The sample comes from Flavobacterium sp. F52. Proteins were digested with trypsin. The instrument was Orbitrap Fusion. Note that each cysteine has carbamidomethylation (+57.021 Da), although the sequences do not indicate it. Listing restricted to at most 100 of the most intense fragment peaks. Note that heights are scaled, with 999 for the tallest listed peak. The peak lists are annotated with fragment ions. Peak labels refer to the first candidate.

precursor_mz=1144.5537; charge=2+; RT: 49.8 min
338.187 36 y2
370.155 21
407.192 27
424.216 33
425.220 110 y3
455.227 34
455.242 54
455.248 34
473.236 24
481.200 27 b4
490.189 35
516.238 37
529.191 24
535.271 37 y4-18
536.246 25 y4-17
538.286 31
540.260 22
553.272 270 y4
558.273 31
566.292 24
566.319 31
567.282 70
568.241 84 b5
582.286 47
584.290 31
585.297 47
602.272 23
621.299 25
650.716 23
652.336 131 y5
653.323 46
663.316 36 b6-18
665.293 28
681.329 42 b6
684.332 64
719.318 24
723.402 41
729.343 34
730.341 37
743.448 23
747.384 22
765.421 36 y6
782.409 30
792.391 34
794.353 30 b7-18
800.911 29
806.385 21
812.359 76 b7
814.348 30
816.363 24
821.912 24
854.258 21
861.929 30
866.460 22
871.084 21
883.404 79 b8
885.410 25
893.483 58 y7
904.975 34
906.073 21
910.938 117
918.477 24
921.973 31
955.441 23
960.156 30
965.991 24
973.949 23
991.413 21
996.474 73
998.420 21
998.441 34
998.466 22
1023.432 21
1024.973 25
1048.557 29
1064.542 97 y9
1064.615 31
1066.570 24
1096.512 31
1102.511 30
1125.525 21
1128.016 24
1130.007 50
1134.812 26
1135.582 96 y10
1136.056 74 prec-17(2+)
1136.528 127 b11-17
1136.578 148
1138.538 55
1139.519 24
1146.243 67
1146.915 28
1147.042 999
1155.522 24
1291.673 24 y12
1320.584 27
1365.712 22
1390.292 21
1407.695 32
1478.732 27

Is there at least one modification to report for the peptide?
No, there is none to report.

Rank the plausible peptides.
AFDFSLMANGVAGNQIVQSYR, probability 99%

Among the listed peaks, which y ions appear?
y2, y3, y4, y5, y6, y7, y9, y10 and y12.

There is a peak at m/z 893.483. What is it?
m/z 893.483 is due to y7, that is, the last 7 residues (QIVQSYR), charge 1+.

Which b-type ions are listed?
b4, b5, b6, b7 and b8.